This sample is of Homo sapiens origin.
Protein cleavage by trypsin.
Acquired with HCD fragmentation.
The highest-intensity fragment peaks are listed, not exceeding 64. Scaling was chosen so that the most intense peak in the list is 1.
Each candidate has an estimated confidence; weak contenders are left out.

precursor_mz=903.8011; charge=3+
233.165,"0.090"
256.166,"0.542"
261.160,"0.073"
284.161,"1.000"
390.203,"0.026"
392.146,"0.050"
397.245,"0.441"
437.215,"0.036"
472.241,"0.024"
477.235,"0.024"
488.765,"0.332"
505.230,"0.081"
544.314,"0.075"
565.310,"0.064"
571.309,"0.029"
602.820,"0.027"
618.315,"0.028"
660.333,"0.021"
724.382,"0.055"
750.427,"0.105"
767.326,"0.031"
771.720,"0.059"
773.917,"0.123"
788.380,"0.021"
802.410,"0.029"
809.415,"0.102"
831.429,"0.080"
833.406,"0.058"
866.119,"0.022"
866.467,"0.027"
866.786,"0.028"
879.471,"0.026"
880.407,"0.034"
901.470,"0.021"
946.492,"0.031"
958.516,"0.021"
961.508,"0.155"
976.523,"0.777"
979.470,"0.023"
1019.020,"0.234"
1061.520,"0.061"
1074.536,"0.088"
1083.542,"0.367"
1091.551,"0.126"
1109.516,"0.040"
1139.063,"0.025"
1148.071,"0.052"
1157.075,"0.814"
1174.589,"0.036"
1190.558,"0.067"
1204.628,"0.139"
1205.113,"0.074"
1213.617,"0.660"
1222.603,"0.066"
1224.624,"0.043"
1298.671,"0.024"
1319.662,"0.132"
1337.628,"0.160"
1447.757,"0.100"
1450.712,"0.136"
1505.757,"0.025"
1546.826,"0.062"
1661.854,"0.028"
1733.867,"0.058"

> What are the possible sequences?
1. (+42.01)-AGILFEDIFDVKDIDPEGKKFDR (99%)

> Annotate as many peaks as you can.
437.215 (y3); 565.310 (y4); 750.427 (y6); 879.471 (y7); 976.523 (y8); 488.765 (y8^2); 1091.551 (y9); 1204.628 (y10); 602.820 (y10^2); 1319.662 (y11); 660.333 (y11^2); 1447.757 (y12); 724.382 (y12^2); 1546.826 (y13); 773.917 (y13^2); 1661.854 (y14); 831.429 (y14^2); 961.508 (y16^2); 1019.020 (y17^2); 1083.542 (y18^2); 1157.075 (y19^2); 1213.617 (y20^2); 809.415 (y20^3); 1298.671 (y22^2); 866.119 (y22^3); 284.161 (b3); 397.245 (b4); 544.314 (b5); 788.380 (b7); 901.470 (b8); 1505.757 (b13); 1733.867 (b15); 958.516 (y8-18); 1148.071 (y19-18^2); 1205.113 (y20-17^2); 256.166 (a3); 233.165 (int LF-28); 261.160 (int LF); 390.203 (int LFE); 392.146 (int FED); 472.241 (int KDID); 505.230 (int LFED)